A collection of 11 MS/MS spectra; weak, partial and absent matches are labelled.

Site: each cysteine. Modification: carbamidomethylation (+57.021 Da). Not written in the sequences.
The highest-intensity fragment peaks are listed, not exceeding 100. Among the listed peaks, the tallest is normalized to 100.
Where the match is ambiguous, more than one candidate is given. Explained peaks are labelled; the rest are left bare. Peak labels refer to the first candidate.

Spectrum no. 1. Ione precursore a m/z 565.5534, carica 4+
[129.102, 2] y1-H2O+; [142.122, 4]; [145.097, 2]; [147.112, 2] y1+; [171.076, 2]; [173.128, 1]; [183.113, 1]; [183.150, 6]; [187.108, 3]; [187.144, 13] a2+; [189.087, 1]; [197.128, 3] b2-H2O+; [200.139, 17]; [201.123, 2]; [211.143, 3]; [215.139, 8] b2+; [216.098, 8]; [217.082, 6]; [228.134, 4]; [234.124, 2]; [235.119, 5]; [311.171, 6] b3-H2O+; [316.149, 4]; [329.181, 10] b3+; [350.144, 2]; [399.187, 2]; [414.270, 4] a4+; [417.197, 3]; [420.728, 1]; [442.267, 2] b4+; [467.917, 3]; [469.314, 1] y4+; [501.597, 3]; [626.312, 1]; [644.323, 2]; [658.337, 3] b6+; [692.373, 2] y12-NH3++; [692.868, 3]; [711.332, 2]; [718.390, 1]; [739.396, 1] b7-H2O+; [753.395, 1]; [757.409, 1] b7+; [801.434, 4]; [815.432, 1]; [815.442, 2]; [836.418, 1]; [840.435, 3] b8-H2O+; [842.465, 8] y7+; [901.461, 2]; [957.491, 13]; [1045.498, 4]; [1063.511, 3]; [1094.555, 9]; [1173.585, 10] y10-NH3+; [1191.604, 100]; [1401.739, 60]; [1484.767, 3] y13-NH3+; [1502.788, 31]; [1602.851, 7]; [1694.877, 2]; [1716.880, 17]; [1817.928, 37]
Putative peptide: ITNITDVTPIPHNGCRPPKK isolated at M+1 (fairly confident)

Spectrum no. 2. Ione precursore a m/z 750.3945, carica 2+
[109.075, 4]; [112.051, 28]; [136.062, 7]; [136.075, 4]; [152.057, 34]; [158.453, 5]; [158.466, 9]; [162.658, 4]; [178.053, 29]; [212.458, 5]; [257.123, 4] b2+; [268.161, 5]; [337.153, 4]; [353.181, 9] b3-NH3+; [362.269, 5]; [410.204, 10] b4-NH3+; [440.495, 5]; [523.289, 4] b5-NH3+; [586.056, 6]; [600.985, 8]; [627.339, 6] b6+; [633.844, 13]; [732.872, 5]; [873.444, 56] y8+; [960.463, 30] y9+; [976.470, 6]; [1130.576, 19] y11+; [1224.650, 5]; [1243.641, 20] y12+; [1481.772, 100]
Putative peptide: QQLGLSPQDSLGTR (fairly confident)
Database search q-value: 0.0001
Protein match: Penicillin-binding protein activator LpoB (lpoB, P0AB39)

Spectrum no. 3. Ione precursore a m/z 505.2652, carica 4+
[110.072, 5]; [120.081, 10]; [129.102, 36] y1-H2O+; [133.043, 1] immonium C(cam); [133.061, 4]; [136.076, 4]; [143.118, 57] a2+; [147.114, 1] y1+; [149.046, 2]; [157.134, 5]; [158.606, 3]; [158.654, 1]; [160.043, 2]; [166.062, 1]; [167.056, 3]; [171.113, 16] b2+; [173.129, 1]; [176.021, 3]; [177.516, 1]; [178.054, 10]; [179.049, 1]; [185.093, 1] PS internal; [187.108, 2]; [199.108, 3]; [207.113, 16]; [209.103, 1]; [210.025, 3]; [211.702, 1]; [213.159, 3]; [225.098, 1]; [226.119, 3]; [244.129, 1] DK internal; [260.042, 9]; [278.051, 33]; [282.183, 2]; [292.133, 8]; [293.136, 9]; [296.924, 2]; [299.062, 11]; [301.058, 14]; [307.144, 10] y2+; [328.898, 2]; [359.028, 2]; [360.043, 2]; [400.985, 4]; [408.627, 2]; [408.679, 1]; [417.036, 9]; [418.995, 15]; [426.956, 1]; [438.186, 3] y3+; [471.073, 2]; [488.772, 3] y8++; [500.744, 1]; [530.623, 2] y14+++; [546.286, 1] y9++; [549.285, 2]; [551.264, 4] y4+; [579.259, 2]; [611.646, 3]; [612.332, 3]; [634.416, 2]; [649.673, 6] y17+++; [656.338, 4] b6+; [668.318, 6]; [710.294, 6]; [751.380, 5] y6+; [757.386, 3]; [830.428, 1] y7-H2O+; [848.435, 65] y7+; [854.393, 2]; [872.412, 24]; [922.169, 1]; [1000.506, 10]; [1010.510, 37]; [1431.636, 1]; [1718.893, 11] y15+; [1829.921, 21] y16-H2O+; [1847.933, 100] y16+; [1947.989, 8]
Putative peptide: AVEEARAVTDKPSLLMCK (confident)
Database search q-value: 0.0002
Protein match: Transketolase 1 (tktA, P27302)

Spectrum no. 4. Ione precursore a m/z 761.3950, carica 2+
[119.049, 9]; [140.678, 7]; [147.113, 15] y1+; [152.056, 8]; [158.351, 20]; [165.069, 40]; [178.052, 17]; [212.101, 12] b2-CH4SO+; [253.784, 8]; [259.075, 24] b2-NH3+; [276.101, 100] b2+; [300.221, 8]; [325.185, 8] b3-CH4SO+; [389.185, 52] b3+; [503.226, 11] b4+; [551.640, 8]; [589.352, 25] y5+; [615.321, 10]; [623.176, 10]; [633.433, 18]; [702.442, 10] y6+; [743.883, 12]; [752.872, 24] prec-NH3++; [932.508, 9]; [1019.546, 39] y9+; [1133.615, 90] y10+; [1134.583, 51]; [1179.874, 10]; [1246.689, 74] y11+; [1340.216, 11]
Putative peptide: M[Oxidation]QLNSTEISELIK (confident)
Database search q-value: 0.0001
Protein match: ATP synthase subunit alpha (atpA, P0ABB2)

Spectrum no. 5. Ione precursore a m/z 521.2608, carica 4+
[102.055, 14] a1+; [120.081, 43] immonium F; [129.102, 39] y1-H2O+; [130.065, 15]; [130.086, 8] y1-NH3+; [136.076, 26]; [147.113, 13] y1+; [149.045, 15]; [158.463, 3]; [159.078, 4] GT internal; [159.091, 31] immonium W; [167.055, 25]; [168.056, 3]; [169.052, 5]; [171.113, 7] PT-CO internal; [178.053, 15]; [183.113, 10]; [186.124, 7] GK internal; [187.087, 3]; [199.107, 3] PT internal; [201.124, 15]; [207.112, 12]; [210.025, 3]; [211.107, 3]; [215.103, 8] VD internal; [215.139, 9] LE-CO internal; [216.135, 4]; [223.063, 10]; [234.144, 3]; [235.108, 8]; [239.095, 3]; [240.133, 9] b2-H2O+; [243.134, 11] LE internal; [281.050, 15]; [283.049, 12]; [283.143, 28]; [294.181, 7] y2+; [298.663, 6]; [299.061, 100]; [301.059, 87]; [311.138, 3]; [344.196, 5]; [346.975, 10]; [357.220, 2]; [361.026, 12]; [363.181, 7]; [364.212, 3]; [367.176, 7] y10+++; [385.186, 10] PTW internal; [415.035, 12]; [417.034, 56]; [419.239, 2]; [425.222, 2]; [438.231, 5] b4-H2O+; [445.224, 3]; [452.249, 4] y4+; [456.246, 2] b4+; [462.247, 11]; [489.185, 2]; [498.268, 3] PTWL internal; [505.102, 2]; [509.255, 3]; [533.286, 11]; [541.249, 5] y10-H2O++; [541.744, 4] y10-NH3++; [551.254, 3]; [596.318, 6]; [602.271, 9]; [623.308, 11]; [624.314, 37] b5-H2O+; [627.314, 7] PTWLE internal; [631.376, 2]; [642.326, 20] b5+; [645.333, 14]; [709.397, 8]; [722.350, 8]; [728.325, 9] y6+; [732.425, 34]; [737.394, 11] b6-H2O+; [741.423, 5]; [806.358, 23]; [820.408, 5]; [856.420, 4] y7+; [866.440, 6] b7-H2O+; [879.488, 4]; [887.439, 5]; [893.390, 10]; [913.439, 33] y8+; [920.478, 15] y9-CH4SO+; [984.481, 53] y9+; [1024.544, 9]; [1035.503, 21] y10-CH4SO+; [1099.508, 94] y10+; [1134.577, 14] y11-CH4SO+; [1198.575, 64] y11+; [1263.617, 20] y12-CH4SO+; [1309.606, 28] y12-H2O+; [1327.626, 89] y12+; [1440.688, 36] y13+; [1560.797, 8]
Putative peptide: EKPTWLEVDAGKM[Oxidation]EGTFK (confident)
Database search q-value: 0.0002
Protein match: Small ribosomal subunit protein uS4 (rpsD, P0A7W0)

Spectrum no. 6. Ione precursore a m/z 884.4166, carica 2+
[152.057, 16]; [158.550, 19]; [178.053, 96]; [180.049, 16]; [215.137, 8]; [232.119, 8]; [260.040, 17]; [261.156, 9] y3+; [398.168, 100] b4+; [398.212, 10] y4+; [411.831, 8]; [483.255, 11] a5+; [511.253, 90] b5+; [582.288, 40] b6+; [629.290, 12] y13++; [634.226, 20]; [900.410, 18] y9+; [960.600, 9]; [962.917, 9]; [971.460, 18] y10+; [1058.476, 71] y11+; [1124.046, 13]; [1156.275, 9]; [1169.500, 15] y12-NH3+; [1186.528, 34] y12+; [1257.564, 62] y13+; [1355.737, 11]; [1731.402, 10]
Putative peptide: [Gln->pyro-Glu]-QASQLAQSASDTAQHGGK (fairly confident)
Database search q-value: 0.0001
Protein match: Methyl-accepting chemotaxis protein II (tar, P07017)

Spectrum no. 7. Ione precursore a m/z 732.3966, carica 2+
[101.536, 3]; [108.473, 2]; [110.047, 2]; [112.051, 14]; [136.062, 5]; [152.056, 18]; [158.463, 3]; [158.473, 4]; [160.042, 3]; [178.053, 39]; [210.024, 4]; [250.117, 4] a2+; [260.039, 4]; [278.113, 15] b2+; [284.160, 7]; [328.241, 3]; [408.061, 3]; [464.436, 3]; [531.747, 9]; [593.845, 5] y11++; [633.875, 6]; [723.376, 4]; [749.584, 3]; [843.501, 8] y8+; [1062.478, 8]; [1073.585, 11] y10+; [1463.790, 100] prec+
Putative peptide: NYITESGKIVPSR (fairly confident)
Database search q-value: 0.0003
Protein match: Small ribosomal subunit protein bS18 (rpsR, P0A7T9)

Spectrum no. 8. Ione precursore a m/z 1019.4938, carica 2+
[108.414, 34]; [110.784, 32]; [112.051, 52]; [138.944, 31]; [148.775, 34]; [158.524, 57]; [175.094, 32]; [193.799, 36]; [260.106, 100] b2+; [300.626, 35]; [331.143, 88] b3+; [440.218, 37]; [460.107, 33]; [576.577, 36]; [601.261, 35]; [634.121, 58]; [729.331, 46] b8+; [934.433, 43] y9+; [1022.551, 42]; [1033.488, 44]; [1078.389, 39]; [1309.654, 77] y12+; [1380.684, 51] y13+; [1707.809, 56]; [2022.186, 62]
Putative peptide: MQAAGAQAYLVNTGWNGTGK (fairly confident)
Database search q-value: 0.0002
Protein match: Phosphoenolpyruvate carboxykinase (ATP) (pckA, Q8X733)

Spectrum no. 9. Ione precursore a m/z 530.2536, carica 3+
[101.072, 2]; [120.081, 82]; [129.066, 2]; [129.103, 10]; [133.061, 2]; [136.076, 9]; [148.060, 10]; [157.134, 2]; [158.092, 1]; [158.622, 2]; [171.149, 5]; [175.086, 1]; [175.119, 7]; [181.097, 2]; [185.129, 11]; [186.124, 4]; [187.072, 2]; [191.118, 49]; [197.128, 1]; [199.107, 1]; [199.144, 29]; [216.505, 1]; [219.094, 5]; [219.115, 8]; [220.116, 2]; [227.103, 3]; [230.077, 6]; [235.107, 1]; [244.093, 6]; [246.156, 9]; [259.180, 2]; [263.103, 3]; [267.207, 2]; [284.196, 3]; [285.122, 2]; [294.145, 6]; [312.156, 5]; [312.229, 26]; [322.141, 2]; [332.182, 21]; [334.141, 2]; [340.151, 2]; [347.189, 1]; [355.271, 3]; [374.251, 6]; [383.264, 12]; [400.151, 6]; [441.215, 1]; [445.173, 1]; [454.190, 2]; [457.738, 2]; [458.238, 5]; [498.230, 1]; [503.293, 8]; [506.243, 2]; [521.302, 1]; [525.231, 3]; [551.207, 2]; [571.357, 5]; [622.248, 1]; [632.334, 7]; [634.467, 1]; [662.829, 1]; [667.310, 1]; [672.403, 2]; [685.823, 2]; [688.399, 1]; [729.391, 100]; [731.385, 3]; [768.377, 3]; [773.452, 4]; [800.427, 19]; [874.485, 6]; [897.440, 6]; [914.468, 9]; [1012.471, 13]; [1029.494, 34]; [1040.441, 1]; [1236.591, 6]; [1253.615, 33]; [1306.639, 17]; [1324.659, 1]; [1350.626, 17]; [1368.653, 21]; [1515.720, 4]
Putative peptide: not identified

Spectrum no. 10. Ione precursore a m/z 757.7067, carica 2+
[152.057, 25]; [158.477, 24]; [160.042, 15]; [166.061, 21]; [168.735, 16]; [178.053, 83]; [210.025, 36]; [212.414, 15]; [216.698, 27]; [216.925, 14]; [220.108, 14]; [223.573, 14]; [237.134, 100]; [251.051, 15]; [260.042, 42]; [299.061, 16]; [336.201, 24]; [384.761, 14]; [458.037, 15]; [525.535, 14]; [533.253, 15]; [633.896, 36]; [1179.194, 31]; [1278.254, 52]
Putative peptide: none found

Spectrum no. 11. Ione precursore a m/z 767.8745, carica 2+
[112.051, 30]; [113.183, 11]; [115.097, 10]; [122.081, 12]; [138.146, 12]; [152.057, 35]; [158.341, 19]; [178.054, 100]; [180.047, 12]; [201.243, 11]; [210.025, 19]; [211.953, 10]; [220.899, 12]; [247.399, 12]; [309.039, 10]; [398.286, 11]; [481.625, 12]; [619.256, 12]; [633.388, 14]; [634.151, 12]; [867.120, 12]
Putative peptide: no confident match

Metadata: The biological source of the sample is Escherichia coli. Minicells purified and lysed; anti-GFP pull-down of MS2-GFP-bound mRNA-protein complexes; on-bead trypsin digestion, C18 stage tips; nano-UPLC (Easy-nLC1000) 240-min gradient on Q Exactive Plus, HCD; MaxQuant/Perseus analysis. Peptides were produced with trypsin as the protease. The measurements were made on Q Exactive Plus. Fragment peaks have been charge-reduced to 1+ wherever their charge could be determined.